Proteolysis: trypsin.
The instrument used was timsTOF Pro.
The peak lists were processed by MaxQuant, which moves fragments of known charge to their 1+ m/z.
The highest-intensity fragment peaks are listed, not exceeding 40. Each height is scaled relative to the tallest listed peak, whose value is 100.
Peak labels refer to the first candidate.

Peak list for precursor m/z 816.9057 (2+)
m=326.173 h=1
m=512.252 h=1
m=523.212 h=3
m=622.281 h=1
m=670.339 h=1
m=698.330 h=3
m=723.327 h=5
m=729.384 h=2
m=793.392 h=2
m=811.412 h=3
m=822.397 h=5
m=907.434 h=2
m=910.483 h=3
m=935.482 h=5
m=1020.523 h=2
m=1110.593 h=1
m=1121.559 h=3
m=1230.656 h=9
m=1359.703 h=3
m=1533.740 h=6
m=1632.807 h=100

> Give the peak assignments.
523.212 (y4), 622.281 (y5), 723.327 (y6), 822.397 (y7), 935.482 (y8), 1121.559 (y9), 1533.740 (y12), 326.173 (b3), 512.252 (b4), 698.330 (b5), 811.412 (b6), 910.483 (b7), 1110.593 (b9), 670.339 (a5), 1632.807 (prec)

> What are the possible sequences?
VPEWWLVTVGC(cam)MR (prob. 0.99)

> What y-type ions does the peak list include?
y4, y5, y6, y7, y8, y9 and y12.

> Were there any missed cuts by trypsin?
None present.

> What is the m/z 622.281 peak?
mz=622.281; ion=y5; description=the last 5 residues (VGCMR), charge 1+

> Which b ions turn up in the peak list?
b3, b4, b5, b6, b7 and b9.